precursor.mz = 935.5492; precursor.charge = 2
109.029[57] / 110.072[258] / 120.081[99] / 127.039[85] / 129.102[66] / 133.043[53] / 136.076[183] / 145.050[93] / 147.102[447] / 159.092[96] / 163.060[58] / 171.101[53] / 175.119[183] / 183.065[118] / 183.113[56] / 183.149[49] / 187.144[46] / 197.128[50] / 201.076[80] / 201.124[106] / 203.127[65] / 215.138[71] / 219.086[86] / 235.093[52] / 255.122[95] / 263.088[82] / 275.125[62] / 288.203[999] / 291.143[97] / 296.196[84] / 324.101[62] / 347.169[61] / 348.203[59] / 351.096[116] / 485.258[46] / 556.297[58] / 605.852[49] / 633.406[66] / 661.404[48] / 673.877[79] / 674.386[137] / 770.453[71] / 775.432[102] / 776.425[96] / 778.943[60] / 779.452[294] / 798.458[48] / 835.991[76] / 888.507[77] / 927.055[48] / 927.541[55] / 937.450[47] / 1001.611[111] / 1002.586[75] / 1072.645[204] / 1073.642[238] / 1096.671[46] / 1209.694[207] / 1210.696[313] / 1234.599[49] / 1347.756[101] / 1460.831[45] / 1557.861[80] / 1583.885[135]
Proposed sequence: VTLPLHHALIGTTLDIR (prob. 0.98)
Modifications: none
Calculated mass: 1869.0836 Da
Explained intensity: 42%
Matched peaks: immonium H = 110.07 | y1+ = 175.12 | b2-H2O+ = 183.11 | b2+ = 201.12 | y2+ = 288.20 | b3-H2O+ = 296.20 | int. PLH = 348.20 | int. PLHHA = 556.30 | a6+ = 633.41 | b6+ = 661.40 | y12++ = 673.88 | y7+ = 775.43 | y14++ = 778.94 | b7+ = 798.46 | y8+ = 888.51 | y9+ = 1001.61 | y10+ = 1072.65 | y10+ isotope = 1073.64 | y11+ = 1209.69

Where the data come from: The sample analysed here came from Chlamydomonas reinhardtii. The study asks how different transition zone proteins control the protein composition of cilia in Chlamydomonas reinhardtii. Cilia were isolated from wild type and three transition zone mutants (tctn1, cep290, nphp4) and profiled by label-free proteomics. Cilia isolated by pH shock deciliation and sucrose gradient; RIPA lysis, acetone precipitation, reduction/alkylation, trypsin digestion in SDC; nano-LC C18 (EASY-nLC1200) on Q Exactive HF-X, DDA top 20 HCD; label-free quantification. Sample details: strain: 21gr (CC-1690, mt+); genotype: wild type; material: cilia. Digest: trypsin. The spectra were recorded with HCD fragmentation.